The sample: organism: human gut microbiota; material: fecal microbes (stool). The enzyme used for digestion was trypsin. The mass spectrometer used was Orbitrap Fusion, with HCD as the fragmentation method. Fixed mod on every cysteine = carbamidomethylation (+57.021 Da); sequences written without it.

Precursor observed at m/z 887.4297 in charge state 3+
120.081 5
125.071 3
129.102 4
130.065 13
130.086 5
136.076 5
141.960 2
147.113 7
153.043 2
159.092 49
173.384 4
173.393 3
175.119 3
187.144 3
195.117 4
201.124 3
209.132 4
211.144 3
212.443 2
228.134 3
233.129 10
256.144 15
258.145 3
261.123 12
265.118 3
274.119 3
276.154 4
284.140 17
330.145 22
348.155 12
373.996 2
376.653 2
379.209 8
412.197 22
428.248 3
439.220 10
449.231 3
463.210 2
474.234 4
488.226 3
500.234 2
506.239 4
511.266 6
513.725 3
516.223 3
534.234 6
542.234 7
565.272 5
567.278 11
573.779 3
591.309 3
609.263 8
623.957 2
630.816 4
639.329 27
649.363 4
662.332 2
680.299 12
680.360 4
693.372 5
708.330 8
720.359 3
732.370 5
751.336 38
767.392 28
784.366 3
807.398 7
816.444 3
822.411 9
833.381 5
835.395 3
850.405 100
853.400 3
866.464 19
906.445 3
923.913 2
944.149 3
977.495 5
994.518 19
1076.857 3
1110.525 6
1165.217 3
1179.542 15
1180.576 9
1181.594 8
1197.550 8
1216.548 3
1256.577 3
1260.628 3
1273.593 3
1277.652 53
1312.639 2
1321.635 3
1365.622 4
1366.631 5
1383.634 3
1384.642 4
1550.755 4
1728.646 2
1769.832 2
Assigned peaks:
y1 147.113
y2 276.154
y3 439.220
y4 567.278
y4++ 284.140
y5 680.360
y6 767.392
y7 866.464
y8 994.518
y10 1277.652
y10++ 639.329
y11++ 732.370
y12 1550.755
b3 379.209
b5 565.272
b6 680.299
b7 751.336
b8 850.405
b9++ 474.234
b10 1110.525
b11 1197.550
b12 1383.634
y1-H2O 129.102
y1-NH3 130.086
y2-H2O 258.145
y8-NH3 977.495
y10-NH3 1260.628
y10-NH3++ 630.816
b11-H2O 1179.542
b12-H2O 1365.622
a8 822.411
int. SL 201.124
int. QV 228.134
int. PY-CO 233.129
int. PY 261.123
int. SW 274.119
int. PYS-H2O 330.145
int. PYS 348.155
int. PWQ 412.197
int. QVSL 428.248
int. PWQV 511.266
int. PYSW 534.234
Imm-Y 136.076
Imm-W 159.092
b12-H2O 13C 1366.631
b12 13C 1384.642
Plausible peptides:
1) (carb)-VVHGEDAVPYSWPWQVSLQYEK | moderate, 80%
Observed mass: 2659.267 Da